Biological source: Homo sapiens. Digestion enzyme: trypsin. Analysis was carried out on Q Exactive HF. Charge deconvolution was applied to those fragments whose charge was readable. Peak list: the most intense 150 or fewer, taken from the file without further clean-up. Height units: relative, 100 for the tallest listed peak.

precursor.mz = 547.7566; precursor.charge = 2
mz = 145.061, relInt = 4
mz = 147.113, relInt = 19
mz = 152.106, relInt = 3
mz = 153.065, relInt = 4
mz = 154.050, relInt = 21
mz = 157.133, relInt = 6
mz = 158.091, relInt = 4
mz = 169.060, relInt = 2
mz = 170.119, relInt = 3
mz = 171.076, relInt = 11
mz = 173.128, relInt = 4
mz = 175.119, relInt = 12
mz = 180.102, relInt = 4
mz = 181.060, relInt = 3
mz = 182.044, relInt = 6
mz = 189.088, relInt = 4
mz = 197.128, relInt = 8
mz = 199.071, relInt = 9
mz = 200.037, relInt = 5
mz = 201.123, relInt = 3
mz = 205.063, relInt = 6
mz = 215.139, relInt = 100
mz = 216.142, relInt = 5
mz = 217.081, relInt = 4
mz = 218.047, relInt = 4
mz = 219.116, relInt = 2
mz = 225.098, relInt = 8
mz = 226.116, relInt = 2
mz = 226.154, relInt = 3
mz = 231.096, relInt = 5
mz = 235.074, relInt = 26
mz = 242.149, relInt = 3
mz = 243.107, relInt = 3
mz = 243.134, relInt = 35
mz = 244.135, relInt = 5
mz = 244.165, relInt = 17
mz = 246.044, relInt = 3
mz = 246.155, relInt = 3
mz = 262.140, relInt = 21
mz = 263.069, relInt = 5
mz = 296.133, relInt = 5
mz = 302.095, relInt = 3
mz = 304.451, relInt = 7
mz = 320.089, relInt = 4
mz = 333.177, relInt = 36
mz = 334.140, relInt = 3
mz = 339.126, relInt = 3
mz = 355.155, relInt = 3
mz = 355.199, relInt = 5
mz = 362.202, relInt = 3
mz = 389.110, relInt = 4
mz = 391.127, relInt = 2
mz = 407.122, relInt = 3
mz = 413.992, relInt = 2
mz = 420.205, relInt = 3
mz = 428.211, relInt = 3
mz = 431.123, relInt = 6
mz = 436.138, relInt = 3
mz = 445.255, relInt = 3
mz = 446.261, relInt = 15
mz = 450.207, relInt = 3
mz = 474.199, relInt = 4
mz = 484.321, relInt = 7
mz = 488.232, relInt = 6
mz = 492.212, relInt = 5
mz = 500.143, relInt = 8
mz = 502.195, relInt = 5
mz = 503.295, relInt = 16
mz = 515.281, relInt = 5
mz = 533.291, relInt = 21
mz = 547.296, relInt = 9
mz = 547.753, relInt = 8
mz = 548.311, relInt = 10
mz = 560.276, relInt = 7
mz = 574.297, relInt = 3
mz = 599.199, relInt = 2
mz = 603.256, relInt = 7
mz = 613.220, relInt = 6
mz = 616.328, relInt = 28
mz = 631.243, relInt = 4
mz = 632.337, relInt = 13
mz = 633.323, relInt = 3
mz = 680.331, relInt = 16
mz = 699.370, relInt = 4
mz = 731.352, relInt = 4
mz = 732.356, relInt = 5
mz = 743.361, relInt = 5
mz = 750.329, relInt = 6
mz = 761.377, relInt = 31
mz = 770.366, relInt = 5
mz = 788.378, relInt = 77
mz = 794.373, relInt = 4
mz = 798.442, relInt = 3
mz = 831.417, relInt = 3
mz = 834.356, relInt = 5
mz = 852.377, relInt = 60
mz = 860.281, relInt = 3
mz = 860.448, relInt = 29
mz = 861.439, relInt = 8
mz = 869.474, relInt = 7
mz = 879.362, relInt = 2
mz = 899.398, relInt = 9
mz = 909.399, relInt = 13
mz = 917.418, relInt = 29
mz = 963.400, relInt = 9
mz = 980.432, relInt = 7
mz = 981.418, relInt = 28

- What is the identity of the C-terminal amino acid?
  K, that is, lysine.

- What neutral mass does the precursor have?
  1093.499 Da, calculated as (m/z − 1.00728) × 2.

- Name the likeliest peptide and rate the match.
  LEGDM(ox)SLADK
Est. probability: 99%

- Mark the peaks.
  147.113 [y1]; 215.139 [a2]; 216.142 [a2 isotope]; 243.134 [b2]; 244.135 [b2 isotope]; 262.140 [y2]; 320.089 [int. GDM(ox)]; 333.177 [y3]; 407.122 [int. GDM(ox)S]; 446.261 [y4]; 515.281 [y5-H2O]; 533.291 [y5]; 547.753 [precursor 2+]; 616.328 [y6-CH4SO]; 631.243 [b6-H2O]; 680.331 [y6]; 731.352 [y7-CH4SO]; 788.378 [y8-CH4SO]; 852.377 [y8]; 917.418 [y9-CH4SO]; 963.400 [y9-H2O]; 981.418 [y9]

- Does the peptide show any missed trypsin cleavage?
  Zero missed sites.

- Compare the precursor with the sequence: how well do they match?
  Referenced to the computed m/z of 547.7553, the error is +2.3 ppm.